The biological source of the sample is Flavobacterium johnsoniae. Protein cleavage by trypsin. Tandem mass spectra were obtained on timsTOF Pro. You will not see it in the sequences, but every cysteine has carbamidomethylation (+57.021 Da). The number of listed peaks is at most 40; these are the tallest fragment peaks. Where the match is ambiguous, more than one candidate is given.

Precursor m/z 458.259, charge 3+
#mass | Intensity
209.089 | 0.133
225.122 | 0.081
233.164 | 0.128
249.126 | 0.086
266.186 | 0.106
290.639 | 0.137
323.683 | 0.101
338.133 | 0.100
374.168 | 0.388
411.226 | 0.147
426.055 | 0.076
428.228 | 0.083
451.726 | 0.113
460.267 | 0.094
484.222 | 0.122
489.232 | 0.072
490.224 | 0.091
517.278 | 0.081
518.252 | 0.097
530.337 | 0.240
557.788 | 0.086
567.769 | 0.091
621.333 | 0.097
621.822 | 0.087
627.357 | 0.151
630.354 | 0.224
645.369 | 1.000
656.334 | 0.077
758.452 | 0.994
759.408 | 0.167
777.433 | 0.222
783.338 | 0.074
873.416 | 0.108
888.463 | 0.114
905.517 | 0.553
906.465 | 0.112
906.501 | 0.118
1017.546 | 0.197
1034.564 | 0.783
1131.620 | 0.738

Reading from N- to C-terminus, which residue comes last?
Lysine, i.e. K.

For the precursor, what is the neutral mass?
1371.755 Da, which is the difference m/z − 1.00728 multiplied by 3.

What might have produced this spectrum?
LQPEFIDNIRK [0.99]

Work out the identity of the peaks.
530.337 [y4] | 645.369 [y5] | 758.452 [y6] | 905.517 [y7] | 1034.564 [y8] | 1131.620 [y9] | 627.357 [y5-H2O] | 1017.546 [y8-NH3] | 621.333 [y10-H2O++] | 621.822 [y10-NH3++] | 225.122 [b2-NH3]